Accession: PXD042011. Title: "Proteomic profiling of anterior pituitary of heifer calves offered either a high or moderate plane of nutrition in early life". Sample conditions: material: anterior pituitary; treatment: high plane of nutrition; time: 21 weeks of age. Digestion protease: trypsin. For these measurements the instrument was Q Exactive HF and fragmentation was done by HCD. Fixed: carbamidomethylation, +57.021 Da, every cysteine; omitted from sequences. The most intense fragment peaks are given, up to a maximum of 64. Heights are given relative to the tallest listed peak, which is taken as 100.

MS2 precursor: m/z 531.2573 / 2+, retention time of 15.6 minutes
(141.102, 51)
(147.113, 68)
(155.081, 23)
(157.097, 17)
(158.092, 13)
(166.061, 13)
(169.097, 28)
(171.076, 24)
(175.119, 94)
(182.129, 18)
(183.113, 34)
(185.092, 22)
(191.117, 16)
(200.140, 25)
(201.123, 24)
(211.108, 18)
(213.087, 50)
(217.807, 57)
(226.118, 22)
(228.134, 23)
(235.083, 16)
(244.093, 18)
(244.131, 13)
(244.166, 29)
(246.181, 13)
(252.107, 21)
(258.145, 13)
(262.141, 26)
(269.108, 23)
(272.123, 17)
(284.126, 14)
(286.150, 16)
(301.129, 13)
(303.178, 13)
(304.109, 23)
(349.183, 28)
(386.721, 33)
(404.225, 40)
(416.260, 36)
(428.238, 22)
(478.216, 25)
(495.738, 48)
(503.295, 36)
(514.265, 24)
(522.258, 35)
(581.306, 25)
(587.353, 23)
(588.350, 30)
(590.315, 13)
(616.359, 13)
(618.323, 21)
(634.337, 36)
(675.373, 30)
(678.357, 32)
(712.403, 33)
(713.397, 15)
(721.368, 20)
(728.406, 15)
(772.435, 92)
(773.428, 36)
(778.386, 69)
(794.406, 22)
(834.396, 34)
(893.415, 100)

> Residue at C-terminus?
R, arginine.

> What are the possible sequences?
APDGSMVTQR
Confidence: 0.99

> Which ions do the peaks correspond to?
y1+ = 175.119, y2+ = 303.178, y3+ = 404.225, y4+ = 503.295, y5+ = 634.337, y6+ = 721.368, y7+ = 778.386, y8+ = 893.415, y9++ = 495.738, b2+ = 169.097, b3+ = 284.126, y1-NH3+ = 158.092, y2-NH3+ = 286.150, a2+ = 141.102

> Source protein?
Pyridoxal kinase (PDXK, Q0II59), residues 209 to 218.

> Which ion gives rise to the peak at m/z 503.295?
mz=503.295; ion=y4+; description=the last 4 residues (VTQR), charge 1+

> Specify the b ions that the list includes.
b2 and b3.